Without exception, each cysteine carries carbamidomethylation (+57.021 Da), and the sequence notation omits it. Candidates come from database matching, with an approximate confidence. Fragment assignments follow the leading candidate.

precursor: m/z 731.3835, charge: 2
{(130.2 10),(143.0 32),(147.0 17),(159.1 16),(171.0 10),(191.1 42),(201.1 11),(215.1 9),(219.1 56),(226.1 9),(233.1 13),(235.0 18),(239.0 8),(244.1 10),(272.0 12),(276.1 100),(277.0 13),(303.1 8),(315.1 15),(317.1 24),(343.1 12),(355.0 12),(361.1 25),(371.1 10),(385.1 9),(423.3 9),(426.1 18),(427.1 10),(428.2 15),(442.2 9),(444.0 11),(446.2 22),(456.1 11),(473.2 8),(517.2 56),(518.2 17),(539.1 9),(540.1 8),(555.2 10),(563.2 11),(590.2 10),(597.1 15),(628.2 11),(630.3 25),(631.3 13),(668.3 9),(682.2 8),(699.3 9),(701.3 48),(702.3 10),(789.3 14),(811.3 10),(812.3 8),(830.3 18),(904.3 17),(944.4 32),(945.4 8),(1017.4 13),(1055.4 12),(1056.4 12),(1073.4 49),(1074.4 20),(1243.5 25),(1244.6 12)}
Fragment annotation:
ion	m/z
y(1) +K	147.0
y(3) +AV	317.1
y(4) +E	446.2
y(5) +A	517.2
y(6) +I	630.3
y(7) +A	701.3
y(8) +E	830.3
y(9) +N	944.4
y(10) +E	1073.4
y(12) +GI	1243.5
b(2) +FA	219.1
b(3) +G	276.1
y(4)-H2O	428.2
y(10)-H2O	1055.4
y(10)-NH3	1056.4
b(2)-H2O	201.1
b(4)-H2O	371.1
a(2)	191.1
a(4)	361.1
y(6) isotope	631.3
y(7) isotope	702.3
y(10) isotope	1074.4
y(12) isotope	1244.6
ID: FAGIENEAIAEAVK, probability 99%
PTMs: none
Calculated mass: 1460.7511 Da
Share of listed intensity explained: 58%
Bonds covered: 11 of 13
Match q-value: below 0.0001
Protein match: UDP-N-acetylmuramoylalanine--D-glutamate ligase (murD, Q10WA5)
Neutral mass: 1460.752 Da
Stretches of unproven order: F1-A2, A12-V13

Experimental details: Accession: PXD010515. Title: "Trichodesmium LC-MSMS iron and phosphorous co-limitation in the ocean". Derived from Trichodesmium erythraeum IMS101. Sample conditions: strain: IMS101. Digestion was done with trypsin. Mass spectrometer: Orbitrap Fusion. Expect fragment mass errors of up to 0.5 m/z.